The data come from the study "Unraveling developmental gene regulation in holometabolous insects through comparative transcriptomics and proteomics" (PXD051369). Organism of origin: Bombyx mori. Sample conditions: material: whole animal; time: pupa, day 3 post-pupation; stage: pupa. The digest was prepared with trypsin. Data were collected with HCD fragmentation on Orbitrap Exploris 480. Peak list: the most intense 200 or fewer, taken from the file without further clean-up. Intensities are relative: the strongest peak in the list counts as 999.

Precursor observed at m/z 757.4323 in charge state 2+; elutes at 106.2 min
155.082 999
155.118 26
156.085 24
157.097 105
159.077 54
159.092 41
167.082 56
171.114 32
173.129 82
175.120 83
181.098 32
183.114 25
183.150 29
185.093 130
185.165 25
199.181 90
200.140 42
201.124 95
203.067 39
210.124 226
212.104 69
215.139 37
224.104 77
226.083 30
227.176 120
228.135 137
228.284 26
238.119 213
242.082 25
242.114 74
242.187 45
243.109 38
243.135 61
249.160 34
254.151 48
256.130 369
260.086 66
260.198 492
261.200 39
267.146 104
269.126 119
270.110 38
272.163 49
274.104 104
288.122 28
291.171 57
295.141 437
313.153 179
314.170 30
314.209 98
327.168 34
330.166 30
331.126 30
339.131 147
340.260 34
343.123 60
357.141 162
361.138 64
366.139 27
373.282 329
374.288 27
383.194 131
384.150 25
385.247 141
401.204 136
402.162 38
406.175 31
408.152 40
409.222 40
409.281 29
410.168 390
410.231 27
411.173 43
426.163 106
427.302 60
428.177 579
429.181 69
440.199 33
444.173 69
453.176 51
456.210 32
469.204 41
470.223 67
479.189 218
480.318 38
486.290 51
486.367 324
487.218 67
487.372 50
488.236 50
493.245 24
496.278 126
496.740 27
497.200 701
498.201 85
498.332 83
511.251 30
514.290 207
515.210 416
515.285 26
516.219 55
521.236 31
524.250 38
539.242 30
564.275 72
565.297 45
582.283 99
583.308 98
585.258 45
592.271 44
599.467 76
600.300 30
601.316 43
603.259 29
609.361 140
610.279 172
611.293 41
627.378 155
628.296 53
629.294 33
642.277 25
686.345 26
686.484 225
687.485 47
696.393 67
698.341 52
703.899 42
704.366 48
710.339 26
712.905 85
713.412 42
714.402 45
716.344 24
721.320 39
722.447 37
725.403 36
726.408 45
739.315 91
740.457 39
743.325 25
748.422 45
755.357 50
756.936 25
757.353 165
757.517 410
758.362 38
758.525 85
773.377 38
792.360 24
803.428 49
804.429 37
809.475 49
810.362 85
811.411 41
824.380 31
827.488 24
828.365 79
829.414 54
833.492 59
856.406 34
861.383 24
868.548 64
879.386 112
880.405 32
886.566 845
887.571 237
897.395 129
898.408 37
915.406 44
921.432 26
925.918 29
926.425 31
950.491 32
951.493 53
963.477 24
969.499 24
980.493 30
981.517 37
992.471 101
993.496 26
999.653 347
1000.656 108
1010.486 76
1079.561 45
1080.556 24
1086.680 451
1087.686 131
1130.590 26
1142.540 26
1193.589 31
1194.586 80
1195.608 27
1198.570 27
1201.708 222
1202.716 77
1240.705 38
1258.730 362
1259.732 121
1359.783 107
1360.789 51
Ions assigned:
- y2, 260.20
- y3, 373.28
- y4, 486.37
- y6, 686.48
- y8, 886.57
- y9, 999.65
- y10, 1086.68
- y11, 1201.71
- y12, 1258.73
- y13, 1359.78
- b2, 155.08
- b3, 256.13
- b4, 313.15
- b5, 428.18
- b6, 515.21
- b7, 628.30
- b10, 915.41
- y2-18, 242.19
- y8-18, 868.55
- b3-18, 238.12
- b4-18, 295.14
- b5-18, 410.17
- b6-18, 497.20
- b7-18, 610.28
- b9-18, 810.36
- b10-18, 897.40
- b11-18, 1010.49
- a3, 228.14
- a6, 487.22
- a7, 600.30
- p-18^2, 748.42
- int(GT), 159.08
- int(SI-28), 173.13
- int(SI-18), 183.11
- int(IL-28), 199.18
- int(SI), 201.12
- int(DS), 203.07
- int(IE-28), 215.14
- int(IL), 227.18
- int(IE), 243.14
- int(ASI-18), 254.15
- int(GDS), 260.09
- int(EAS-18), 270.11
- int(ASI), 272.16
- int(TGD), 274.10
- int(EAS), 288.12
- int(IEA), 314.17
- int(SIL), 314.21
- int(SIE), 330.17
- int(GTGD), 331.13
- int(ILI), 340.26
- int(TGDS), 361.14
- int(ASIL), 385.25
- int(SIEA), 401.20
- b2 13C, 156.09
- y2 13C, 261.20
- y3 13C, 374.29
- b5-18 13C, 411.17
- b5 13C, 429.18
- y4 13C, 487.37
- b6-18 13C, 498.20
- b6 13C, 516.22
- b7 13C, 629.29
- y6 13C, 687.49
- y8 13C, 887.57
- y9 13C, 1000.66
- y10 13C, 1087.69
- y11 13C, 1202.72
- y12 13C, 1259.73
- y13 13C, 1360.79
Assignment: [Delta:H(2)C(2)]-AGTGDSIEASILILK
Confidence: 0.90
Modified residues: an acetaldehyde adduct on the N-terminus | Intensity explained: 60% | Cleavages seen: 11 of 14 | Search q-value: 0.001